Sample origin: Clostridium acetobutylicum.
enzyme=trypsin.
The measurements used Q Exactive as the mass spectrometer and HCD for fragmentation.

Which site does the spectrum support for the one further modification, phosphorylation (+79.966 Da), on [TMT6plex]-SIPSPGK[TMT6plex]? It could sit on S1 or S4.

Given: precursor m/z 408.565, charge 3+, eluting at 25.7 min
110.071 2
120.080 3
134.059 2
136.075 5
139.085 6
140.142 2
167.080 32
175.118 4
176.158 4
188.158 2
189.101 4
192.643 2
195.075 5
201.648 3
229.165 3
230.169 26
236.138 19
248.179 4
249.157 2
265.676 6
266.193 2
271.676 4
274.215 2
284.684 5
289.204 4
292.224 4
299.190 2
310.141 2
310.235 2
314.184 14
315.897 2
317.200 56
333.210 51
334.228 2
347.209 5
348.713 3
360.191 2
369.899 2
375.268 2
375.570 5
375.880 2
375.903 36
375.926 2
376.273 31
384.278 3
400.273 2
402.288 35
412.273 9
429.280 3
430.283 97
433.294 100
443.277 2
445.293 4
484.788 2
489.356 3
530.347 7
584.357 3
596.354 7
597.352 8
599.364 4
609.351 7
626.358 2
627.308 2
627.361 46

Modification site S4, peptide [TMT6plex]-SIPS[Phospho]PGK[TMT6plex]. Ion evidence (b_1 at 317.200 and b_2 at 430.283) fits S4, not S1.

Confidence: very strong
Peak annotations: y_1 +K[TMT6plex] at 376.27; y_2 +G at 433.29; y_3 +P at 530.35; y_3++ at 265.68; b_1 +[TMT6plex]-S at 317.20; b_2 +I at 430.28; y_4-H3PO4 at 599.36; y_5-H3PO4++ at 348.71; b_2-H2O at 412.27; b_4-H3PO4 at 596.35; a_1 at 289.20; a_2 at 402.29; precursor-H3PO4+++ at 375.90; intact tag at 230.17